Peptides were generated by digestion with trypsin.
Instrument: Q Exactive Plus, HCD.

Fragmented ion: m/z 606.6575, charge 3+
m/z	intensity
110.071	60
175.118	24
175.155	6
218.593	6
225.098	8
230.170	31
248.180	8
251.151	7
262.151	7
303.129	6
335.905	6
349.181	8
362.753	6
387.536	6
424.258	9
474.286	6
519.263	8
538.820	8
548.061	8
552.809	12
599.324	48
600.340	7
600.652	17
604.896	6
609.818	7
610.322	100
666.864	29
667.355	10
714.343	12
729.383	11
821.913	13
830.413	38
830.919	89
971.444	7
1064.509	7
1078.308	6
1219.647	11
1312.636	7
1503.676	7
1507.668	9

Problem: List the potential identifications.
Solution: [+229.1629]-MK[+229.1629]EQEDLHSSR
Match confidence: 0.99

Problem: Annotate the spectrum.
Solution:
m/z 175.118: y1
m/z 262.151: y2
m/z 349.181: y3
m/z 599.324: y5
m/z 714.343: y6
m/z 971.444: y8
m/z 729.383: y10 2+
m/z 424.258: b3 2+
m/z 552.809: b5 2+
m/z 1219.647: b6
m/z 610.322: b6 2+
m/z 666.864: b7 2+
m/z 600.652: precursor-H2O 3+
m/z 225.098: internal-HS
m/z 251.151: internal-LH
m/z 110.071: imm. H
m/z 230.170: whole tag

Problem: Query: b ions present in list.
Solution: b3, b5, b6 and b7.

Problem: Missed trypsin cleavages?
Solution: No cut occurred after K2, so the count is 1.

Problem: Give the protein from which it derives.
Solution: ADP-ribosylation factor GTPase-activating protein 3 (ARFGAP3, A0A8V0YLF1), residues 303 to 313.